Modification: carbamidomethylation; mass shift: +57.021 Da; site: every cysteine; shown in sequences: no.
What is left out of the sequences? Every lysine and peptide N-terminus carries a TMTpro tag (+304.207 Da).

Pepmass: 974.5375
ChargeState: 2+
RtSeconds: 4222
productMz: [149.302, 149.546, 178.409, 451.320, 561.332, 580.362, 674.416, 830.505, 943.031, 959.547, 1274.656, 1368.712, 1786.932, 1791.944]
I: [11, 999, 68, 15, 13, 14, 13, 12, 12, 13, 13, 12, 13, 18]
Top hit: AGQLGVEFFDEK [90%]
PTMs: only the fixed ones
Chemical formula: C77[13C]14H140N16[15N]4O26
Calculated monoisotopic mass: 1947.0599 Da
Share of listed intensity explained: 8%
Bond coverage: 6 of 11
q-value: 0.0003
Precursor neutral mass: 1947.060 Da
Annotation: 451.320 y1 +K; 580.362 y2 +E; 1274.656 y8; 561.332 b3 +AGQ; 674.416 b4 +L; 830.505 b6 +GV; 959.547 b7 +E; 1368.712 b10 +FFD

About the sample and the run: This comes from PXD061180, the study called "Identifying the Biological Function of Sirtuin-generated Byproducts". Sample from Homo sapiens. The study asks whether O-acetyl-ADP-ribose, a byproduct of sirtuin deacetylation, and related metabolites bind proteins. HCT116 cell lysates were treated with water or each metabolite, heated over a temperature gradient, and the soluble proteome was quantified in one TMTpro multiplex using a proteome integral solubility (PISA) assay. The runs are basic reversed-phase fractions of that single multiplex. Experimental condition: strain: HCT116; material: cell lysate; extract: soluble fraction after 48-58 °C heat gradient; multiplexed treatments: water control, O-acetyl-ADP-ribose, ADP-ribose, nicotinamide, NAD, AMP (1 mM each). The peptides come from proteins digested with trypsin. These are HCD spectra acquired on Orbitrap Fusion Lumos.